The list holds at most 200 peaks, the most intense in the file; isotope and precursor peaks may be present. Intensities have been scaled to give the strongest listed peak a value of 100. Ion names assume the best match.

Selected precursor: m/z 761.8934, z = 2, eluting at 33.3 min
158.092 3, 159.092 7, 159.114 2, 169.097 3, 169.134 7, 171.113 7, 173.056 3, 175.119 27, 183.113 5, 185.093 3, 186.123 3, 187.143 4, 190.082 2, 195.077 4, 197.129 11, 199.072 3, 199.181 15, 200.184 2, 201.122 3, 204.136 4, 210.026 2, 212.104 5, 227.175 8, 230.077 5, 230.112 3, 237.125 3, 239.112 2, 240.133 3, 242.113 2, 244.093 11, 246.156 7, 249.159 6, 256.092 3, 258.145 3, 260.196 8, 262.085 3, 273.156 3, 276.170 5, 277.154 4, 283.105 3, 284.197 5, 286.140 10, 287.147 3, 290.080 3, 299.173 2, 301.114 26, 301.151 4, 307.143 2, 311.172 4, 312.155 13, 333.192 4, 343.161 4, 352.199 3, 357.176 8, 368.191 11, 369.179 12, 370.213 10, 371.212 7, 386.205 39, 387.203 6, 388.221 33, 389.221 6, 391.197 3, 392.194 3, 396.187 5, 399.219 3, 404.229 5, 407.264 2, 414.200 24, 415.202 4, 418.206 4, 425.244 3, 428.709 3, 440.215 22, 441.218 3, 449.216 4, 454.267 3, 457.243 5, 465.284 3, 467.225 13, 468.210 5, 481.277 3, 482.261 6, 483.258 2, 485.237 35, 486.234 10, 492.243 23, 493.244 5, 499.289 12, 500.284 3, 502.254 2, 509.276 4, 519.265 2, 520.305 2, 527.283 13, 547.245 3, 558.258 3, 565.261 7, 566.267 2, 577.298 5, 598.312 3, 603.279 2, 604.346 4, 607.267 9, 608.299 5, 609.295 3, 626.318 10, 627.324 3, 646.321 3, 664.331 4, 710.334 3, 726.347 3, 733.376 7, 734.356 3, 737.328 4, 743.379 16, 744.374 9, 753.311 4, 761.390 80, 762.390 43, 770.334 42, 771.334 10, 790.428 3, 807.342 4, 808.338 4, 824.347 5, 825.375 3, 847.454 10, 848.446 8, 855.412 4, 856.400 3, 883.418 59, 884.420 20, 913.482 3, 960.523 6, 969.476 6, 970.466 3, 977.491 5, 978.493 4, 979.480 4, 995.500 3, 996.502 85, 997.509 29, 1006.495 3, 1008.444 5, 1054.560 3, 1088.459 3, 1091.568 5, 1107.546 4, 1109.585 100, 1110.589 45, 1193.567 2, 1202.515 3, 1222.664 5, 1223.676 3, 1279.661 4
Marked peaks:
- 1109.585: y9
- 996.502: y8
- 883.418: y7
- 1110.589: y9 iso1
- 770.334: y6
- 386.205: a5
- 997.509: y8 iso1
- 175.119: y1
- 301.114: b4
- 414.200: b5
- 492.243: y4
- 884.420: y7 iso1
- 199.181: int II-CO
- 527.283: b6
- 499.289: a6
- 244.093: b3
- 771.334: y6 iso1
- 286.140: int DGI
- 607.267: y5
- 357.176: int ADGI
- 227.175: int II
- 171.113: int GI
- 733.376: y13++
- 249.159: int IY-CO
- 284.197: int GII
- 493.244: y4 iso1
- 1222.664: y10
- 1091.568: y9-H2O
- 396.187: b5-H2O
- 415.202: b5 iso1
- 753.311: y6-NH3
- 979.480: y8-NH3
- 509.276: b6-H2O
- 277.154: int IY
- 283.105: b4-H2O
- 391.197: y3
- 173.056: int DG
- 158.092: y1-NH3
- 1223.676: y10 iso1
- 200.184: int II-CO iso1
Possible peptides:
1. GADGIIIIYDTTDR	99%
Modified residues: none
Formula: C66H107N17O24
Monoisotopic mass: 1521.7675 Da
Precursor mass error: +3.1 ppm
Intensity explained: 49%
Backbone bonds with an ion: 11 of 13
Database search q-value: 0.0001

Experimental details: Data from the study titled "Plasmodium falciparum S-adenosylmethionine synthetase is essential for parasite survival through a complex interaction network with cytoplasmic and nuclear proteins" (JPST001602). Experimental condition: organism: Plasmodium falciparum; strain: NF54; extract: streptavidin pull-down of biotinylated proteins; method: nanoLC-MS/MS Orbitrap Exploris 480 DDA positive mode. Digestion protease: trypsin. Dissociation method: HCD.